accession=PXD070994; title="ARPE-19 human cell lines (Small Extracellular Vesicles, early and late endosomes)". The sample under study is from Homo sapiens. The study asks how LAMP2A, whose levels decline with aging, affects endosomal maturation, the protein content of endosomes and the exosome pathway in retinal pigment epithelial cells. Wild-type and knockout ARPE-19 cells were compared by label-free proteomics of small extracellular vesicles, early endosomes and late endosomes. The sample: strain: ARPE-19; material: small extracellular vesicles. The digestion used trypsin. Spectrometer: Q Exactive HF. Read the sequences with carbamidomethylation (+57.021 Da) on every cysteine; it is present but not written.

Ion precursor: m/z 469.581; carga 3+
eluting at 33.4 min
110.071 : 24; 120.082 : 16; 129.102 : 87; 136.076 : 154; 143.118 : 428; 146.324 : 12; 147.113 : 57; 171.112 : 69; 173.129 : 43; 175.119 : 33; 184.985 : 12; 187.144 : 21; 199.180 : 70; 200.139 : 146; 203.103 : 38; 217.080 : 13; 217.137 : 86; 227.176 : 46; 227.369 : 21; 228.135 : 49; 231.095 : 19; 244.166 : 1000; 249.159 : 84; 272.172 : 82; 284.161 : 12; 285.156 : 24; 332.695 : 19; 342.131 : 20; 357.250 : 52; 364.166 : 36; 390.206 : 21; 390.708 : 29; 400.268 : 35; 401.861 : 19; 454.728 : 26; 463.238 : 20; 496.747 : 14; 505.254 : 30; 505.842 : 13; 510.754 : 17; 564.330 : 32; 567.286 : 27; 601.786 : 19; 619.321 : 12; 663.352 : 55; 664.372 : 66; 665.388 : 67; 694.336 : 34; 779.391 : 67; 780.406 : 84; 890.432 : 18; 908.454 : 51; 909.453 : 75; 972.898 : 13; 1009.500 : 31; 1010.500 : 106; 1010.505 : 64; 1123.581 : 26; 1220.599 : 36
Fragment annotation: 136.076 is imm Y | 143.118 is a2 | 171.112 is b2 | 175.119 is y1 | 272.172 is y2 | 285.156 is b3 | 332.695 is y5^2+ | 390.206 is y6^2+ | 400.268 is y3 | 454.728 is y7^2+ | 496.747 is y8-NH3^2+ | 505.254 is y8^2+ | 664.372 is y5 | 779.391 is y6 | 890.432 is y7-H2O | 908.454 is y7 | 1009.500 is y8
Putative peptide: GLNLTEDTYKPR (99%)
Formula: C61H99N17O21
Theoretical neutral mass: 1405.7201 Da
Matched intensity: 30%
Backbone bonds with an ion: 9 of 11
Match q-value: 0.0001
Protein match: Galectin-3-binding protein (LGALS3BP, Q08380)
Observed mass: 1405.721 Da
Residues whose order the peaks leave open: G1-L2, T8-Y9